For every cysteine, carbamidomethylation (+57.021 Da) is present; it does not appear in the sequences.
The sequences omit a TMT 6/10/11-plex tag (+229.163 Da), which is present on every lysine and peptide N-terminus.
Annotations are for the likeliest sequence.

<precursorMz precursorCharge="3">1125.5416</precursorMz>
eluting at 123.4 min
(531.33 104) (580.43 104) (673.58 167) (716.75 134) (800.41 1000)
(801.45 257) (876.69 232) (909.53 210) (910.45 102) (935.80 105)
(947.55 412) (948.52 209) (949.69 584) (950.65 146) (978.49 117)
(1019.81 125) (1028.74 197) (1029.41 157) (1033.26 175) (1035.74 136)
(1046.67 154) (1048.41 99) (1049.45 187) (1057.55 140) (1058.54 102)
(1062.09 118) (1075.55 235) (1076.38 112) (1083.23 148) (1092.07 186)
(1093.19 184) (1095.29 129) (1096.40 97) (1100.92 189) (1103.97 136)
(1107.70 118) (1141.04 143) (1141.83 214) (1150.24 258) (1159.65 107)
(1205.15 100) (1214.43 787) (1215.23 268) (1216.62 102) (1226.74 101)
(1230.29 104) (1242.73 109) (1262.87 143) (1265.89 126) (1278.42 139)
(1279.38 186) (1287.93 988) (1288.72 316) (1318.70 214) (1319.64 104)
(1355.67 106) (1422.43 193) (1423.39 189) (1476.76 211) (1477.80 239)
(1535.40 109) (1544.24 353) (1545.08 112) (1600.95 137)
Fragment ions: {"y4": 531.33, "y7": 800.41, "y8": 947.55, "y9": 1075.55, "y12": 1318.70, "y14": 1476.76, "b7": 909.53, "b8": 1046.67, "b9": 1159.65, "b9 2+": 580.43, "b10": 1216.62, "b11 2+": 673.58, "b16 2+": 949.69, "b17 2+": 978.49, "b22 2+": 1214.43, "b23 2+": 1287.93, "b28 2+": 1544.24, "b29 2+": 1600.95, "b20-H2O 2+": 1092.07, "b23-H2O 2+": 1279.38, "b27-H2O 2+": 1477.80, "b28-H2O 2+": 1535.40, "b19 2+ or y9-H2O": 1057.55, "y7 iso1": 801.45, "b7 iso1": 910.45, "y8 iso1": 948.52, "y9 iso1": 1076.38, "y12 iso1": 1319.64}
Rank 1: TFSGSLSHLGESSSYQ[Deamidated]GTGSVQFPGDQDLR
Confidence: 0.90
Mass error: +3.8 ppm | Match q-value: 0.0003

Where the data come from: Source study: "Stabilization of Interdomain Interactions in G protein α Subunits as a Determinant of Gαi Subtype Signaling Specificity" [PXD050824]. This one is from Homo sapiens. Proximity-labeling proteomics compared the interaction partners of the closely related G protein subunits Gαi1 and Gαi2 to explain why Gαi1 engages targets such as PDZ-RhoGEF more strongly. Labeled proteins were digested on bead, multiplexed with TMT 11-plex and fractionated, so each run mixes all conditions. Protease for the digest: trypsin. Instrument: Orbitrap Fusion, CID. Expect fragment mass errors of up to 0.5 m/z.